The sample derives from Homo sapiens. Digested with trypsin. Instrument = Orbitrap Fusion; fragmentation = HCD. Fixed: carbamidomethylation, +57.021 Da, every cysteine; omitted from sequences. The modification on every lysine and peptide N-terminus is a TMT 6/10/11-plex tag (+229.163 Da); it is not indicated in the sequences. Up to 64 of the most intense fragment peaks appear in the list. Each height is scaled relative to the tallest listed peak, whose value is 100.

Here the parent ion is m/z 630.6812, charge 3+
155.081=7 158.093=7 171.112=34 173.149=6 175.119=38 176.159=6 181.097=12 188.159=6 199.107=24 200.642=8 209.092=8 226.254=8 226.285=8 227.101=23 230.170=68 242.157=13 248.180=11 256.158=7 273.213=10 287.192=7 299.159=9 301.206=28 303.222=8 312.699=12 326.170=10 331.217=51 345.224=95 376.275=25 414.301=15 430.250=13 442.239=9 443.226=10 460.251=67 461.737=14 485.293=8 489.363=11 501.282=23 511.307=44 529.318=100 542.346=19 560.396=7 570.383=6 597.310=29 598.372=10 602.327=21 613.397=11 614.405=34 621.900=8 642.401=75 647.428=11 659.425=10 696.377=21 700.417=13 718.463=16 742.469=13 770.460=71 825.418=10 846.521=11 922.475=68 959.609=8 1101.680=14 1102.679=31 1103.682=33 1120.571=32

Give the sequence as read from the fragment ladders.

Converting the precursor at m/z 630.6812 (3+) to neutral mass gives 1889.022 Da.

y ladder (C-terminus first), start = water + proton (19.018):
y1 175.119: +156.101 = R
y3 345.224: +170.105 = a gap that could be A + V, or G + L/I
y4 460.251: +115.027 = maybe D
y5 597.310: +137.059 = H
y6 696.377: +99.067 = V
y7 825.418: +129.041 = E
y8 922.475: +97.057 = P
y10 1120.571: +198.096 = a gap that could be P + T
From the last y ion up to MH+: 769.46 = a gap, not read here

b series | from N-terminus | start H+ (1.007):
b1 331.217: +330.210 = T with the terminal +229.16
b3 529.318: +198.101 = a gap that could be P + T
b4 642.401: +113.083 = L/I
b5 770.460: +128.059 = Q

What the steps support is T<gap 198.101>LQ<gap 198.096>PEVH<gap 115.027><gap 170.105>R; they leave the rest open. L = Leu or Ile.

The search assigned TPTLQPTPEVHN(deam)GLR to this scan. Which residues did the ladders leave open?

198.101 = PT (calculated 198.100)
198.096 = PT (calculated 198.100)
115.027 = N(deam) (calculated 115.027)
170.105 = GL (calculated 170.106)
The whole peptide comes to 1889.021 Da, against 1889.022 measured.

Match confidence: near certain, 99%
Interpreted peaks:
158.093,y1-NH3
171.112,GL internal
175.119,y1
181.097,PT-H2O internal
199.107,PT internal
209.092,PE-H2O internal
227.101,PE internal
230.170,intact tag
299.159,y5^2+
303.222,a1
326.170,PEV internal
331.217,b1
345.224,y3
442.239,y4-H2O
443.226,y4-NH3
460.251,y4
461.737,y8^2+
511.307,b3-H2O
529.318,b3
597.310,y5
614.405,a4
642.401,b4
696.377,y6
742.469,a5
770.460,b5
825.418,y7
922.475,y8
1120.571,y10